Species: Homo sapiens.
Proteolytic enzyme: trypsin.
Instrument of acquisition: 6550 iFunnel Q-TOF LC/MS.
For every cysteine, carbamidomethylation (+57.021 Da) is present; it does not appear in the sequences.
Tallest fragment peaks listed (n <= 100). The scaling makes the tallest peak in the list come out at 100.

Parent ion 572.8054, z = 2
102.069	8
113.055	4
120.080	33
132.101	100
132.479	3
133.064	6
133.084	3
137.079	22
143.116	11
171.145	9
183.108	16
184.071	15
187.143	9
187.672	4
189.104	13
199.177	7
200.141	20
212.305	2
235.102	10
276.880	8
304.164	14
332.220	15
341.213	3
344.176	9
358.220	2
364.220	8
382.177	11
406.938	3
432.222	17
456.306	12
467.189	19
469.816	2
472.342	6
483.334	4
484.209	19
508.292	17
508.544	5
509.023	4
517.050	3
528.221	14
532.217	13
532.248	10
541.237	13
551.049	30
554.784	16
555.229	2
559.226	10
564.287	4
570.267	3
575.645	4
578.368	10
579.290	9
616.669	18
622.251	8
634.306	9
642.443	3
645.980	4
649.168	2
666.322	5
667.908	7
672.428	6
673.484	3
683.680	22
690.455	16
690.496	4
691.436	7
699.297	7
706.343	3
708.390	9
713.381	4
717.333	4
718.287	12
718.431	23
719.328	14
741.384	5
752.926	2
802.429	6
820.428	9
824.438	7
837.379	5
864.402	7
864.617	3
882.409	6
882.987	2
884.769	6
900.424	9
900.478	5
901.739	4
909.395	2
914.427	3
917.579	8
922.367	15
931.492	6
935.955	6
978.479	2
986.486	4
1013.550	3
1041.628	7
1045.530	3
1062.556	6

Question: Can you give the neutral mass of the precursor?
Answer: Take the m/z, subtract 1.00728, multiply what remains by 2, and you get 1143.596 Da.

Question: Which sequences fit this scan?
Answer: {"VGFQSFFSLI": "98%"}

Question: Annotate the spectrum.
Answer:
m/z 132.101: y1
m/z 332.220: y3
m/z 713.381: y6
m/z 1045.530: y9
m/z 304.164: b3
m/z 432.222: b4
m/z 666.322: b6
m/z 900.424: b8
m/z 882.409: b8-H2O
m/z 564.287: precursor-NH3^2
m/z 382.177: SFF internal
m/z 120.080: immonium F

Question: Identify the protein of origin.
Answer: Protein S100-A10 (S100A10, P60903), residues 67 to 76.

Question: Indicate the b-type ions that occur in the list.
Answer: b3, b4, b6 and b8.

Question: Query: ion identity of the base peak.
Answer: Ion y1 is the peak at m/z 132.101: the last residue (I), charge 1+.